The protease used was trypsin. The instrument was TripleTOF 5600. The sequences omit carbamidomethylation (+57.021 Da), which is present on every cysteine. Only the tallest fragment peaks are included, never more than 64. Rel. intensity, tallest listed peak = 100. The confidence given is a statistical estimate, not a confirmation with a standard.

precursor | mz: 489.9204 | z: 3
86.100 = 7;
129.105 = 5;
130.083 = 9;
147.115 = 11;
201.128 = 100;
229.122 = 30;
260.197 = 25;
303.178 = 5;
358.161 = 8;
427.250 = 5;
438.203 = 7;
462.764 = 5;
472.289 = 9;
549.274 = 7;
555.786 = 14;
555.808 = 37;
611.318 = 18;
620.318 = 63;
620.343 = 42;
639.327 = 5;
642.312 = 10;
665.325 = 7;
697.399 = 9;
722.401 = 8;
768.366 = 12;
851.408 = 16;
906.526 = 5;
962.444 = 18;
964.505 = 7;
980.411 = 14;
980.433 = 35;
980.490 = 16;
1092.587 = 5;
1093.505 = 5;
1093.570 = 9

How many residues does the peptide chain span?
Peptide length = 13 residues.

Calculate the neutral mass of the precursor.
M = (m/z − 1.00728) × 3 = 1466.739 Da.

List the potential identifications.
DIEGEARPQPDIK, very high

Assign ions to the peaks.
147.115 → y1
229.122 → b2
260.197 → y2
358.161 → b3
427.250 → y7^2
438.203 → int(PQPD)
462.764 → y8^2
555.808 → y10^2
611.318 → y11-H2O^2
620.318 → y11^2
697.399 → y6
906.526 → y8-H2O
1092.587 → y10-H2O
1093.505 → b10
1093.570 → y10-NH3

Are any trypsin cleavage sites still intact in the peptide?
Zero.

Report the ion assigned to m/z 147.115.
m/z: 147.115 | Ion: y1 | Description: the last residue (K), charge 1+